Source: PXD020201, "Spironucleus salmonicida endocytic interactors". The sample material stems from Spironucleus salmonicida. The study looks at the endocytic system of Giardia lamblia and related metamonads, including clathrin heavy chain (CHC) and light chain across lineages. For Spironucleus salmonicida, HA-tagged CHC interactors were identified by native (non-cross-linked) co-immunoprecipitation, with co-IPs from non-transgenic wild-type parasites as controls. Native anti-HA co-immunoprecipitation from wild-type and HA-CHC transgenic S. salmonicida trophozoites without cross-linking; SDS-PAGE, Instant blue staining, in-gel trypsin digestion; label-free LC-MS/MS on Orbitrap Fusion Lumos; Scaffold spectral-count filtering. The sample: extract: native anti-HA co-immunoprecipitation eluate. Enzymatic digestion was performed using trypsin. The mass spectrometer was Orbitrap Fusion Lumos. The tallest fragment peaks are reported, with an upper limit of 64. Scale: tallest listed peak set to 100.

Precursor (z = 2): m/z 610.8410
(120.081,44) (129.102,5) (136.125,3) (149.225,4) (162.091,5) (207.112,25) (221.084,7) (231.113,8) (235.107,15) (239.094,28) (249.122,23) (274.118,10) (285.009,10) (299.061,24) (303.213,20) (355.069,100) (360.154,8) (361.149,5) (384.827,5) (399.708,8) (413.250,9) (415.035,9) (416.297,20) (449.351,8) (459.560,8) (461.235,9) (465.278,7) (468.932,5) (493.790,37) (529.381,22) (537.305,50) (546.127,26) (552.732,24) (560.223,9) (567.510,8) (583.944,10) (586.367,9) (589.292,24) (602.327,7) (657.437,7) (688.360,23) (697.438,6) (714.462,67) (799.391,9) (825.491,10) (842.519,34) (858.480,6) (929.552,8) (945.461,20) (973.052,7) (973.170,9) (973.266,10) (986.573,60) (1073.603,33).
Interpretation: FSGSQGQIIRK
P(correct): 0.99
Monoisotopic mass: 1219.6673 Da
Intensity explained: 53%
Measured neutral mass: 1219.667 Da
Ion assignments:
(120.081,44) [immonium F] (129.102,5) [y1-18] (136.125,3) [?] (149.225,4) [?] (162.091,5) [?] (207.112,25) [a2] (221.084,7) [?] (231.113,8) [?] (235.107,15) [b2] (239.094,28) [?] (249.122,23) [?] (274.118,10) [b3-18] (285.009,10) [?] (299.061,24) [?] (303.213,20) [y2] (355.069,100) [?] (360.154,8) [internal SGSQ] (361.149,5) [b4-18] (384.827,5) [?] (399.708,8) [?] (413.250,9) [y7-17^2] (415.035,9) [?] (416.297,20) [y3] (449.351,8) [?] (459.560,8) [?] (461.235,9) [?] (465.278,7) [y8^2] (468.932,5) [?] (493.790,37) [y9^2] (529.381,22) [y4] (537.305,50) [y10^2] (546.127,26) [?] (552.732,24) [?] (560.223,9) [?] (567.510,8) [?] (583.944,10) [?] (586.367,9) [?] (589.292,24) [?] (602.327,7) [p-17^2] (657.437,7) [y5] (688.360,23) [?] (697.438,6) [y6-17] (714.462,67) [y6] (799.391,9) [?] (825.491,10) [y7-17] (842.519,34) [y7] (858.480,6) [?] (929.552,8) [y8] (945.461,20) [?] (973.052,7) [?] (973.170,9) [?] (973.266,10) [?] (986.573,60) [y9] (1073.603,33) [y10].